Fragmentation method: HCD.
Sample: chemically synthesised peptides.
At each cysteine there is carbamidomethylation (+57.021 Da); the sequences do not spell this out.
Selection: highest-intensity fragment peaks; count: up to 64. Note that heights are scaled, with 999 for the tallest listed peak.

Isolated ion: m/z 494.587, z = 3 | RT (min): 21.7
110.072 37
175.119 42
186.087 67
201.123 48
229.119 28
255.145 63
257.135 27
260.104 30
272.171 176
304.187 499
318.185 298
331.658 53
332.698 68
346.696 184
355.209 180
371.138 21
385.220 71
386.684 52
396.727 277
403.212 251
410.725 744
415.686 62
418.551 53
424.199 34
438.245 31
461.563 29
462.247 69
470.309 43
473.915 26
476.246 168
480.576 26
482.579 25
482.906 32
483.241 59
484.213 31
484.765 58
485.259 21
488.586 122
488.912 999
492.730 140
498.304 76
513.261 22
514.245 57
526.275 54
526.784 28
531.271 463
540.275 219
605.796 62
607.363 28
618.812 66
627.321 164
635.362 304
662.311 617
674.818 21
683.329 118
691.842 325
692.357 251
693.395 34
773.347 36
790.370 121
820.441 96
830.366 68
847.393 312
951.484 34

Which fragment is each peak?
| m/z | ion |
|---|---|
| 175.119 | y1 +R |
| 272.171 | y2 +P |
| 403.212 | y3 +M |
| 531.271 | y4 +Q |
| 662.311 | y5 +M |
| 331.658 | y5(2+) |
| 790.370 | y6 +Q |
| 847.393 | y7 +G |
| 424.199 | y7(2+) |
| 492.730 | y8(2+) +H |
| 627.321 | y10(2+) +RI |
| 418.551 | y10(3+) |
| 691.842 | y11(2+) +E |
| 461.563 | y11(3+) |
| 229.119 | b2 +VE |
| 385.220 | b3 +R |
| 498.304 | b4 +I |
| 635.362 | b5 +H |
| 318.185 | b5(2+) |
| 346.696 | b6(2+) +G |
| 820.441 | b7 +Q |
| 410.725 | b7(2+) |
| 951.484 | b8 +M |
| 476.246 | b8(2+) |
| 540.275 | b9(2+) +Q |
| 605.796 | b10(2+) +M |
| 255.145 | y2-NH3 |
| 513.261 | y4-H2O |
| 514.245 | y4-NH3 |
| 773.347 | y6-NH3 |
| 830.366 | y7-NH3 |
| 415.686 | y7-NH3(2+) |
| 484.213 | y8-NH3(2+) |
| 618.812 | y10-NH3(2+) |
| 683.329 | y11-NH3(2+) |
| 201.123 | a2 |
| 470.309 | a4 |
| 607.363 | a5 |
| 488.586 | precursor-H2O(3+) |
| 488.912 | precursor-NH3(3+) |
| 186.087 | internal GQ |
| 260.104 | internal QM |
| 110.072 | H immonium |

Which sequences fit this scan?
VERIHGQMQMPR
Reliability: very high